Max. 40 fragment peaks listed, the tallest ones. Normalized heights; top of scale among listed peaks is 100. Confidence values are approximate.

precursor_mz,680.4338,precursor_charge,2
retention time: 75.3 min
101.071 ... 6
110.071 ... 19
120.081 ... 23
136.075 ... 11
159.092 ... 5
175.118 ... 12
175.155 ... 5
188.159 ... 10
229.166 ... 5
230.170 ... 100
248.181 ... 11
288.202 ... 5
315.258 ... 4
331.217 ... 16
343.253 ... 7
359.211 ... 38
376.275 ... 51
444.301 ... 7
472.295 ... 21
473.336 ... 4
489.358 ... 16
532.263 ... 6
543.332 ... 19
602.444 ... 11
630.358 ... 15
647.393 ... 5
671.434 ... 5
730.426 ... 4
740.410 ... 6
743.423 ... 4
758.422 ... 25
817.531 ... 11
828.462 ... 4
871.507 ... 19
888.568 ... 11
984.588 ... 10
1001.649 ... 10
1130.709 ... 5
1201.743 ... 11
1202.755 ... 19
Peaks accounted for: y1 = 376.28, y2 = 489.36, y3 = 602.44, y5 = 817.53, y6 = 888.57, y7 = 1001.65, b1 = 359.21, b2 = 472.30, b3 = 543.33, b4 = 630.36, b5 = 758.42, b6 = 871.51, b7 = 984.59, b5-18 = 740.41, a1 = 331.22, a2 = 444.30, a5 = 730.43, immonium Q = 101.07, tag ion = 230.17
Hits:
* [+229.1629]-ELASQLIK[+229.1629]: 99%
Modifications: a TMT 6/10/11-plex tag on the N-terminus and a TMT 6/10/11-plex tag on K8; Elemental formula: C56[13C]8H112N12[15N]2O17; Error: -0.6 ppm; Explained intensity: 69%; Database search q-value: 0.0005; Source protein: Inter-alpha-trypsin inhibitor heavy chain H1 (ITIH1, A0ABI8AD18); Residues: 214-221

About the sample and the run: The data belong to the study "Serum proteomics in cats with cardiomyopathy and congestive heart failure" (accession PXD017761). The sample under study is from Felis catus. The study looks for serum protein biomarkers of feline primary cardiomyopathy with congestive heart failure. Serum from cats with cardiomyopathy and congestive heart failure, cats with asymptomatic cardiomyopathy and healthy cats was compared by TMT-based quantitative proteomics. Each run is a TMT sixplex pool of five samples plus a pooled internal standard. Proteolysis was carried out with trypsin. Instrument = Q Exactive.